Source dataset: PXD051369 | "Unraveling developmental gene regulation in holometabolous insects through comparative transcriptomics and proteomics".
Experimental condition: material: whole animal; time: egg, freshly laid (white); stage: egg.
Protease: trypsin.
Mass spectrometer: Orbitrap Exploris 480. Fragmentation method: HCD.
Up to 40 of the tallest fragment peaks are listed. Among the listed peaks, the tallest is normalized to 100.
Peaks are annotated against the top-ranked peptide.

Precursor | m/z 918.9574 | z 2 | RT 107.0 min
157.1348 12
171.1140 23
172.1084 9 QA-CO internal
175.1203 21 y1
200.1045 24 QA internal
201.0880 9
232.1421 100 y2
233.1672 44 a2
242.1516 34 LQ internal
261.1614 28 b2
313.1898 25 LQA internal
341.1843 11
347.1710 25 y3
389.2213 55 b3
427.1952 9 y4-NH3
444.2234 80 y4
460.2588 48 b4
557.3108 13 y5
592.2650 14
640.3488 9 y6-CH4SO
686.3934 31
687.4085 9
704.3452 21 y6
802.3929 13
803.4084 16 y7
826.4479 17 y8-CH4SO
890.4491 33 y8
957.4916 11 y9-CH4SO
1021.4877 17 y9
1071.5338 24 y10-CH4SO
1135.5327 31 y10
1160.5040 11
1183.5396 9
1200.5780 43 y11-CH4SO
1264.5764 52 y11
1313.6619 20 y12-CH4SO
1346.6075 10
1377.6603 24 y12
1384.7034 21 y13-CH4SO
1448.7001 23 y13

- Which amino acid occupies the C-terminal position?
  Residue: arginine (R).

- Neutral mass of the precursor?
  By the relation M = (m/z − 1.00728) × 2, M is 1835.900 Da.

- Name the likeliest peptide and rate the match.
  * FLQAIENMSVM(ox)LPN(deam)GR | 0.99

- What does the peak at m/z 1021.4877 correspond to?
  At m/z 1021.4877 the ion is y9, which denotes the last 9 residues (MSVMLPNGR), charge 1+.

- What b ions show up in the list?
  b2, b3 and b4.

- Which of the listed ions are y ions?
  y1, y2, y3, y4, y5, y6, y7, y8, y9, y10, y11, y12 and y13.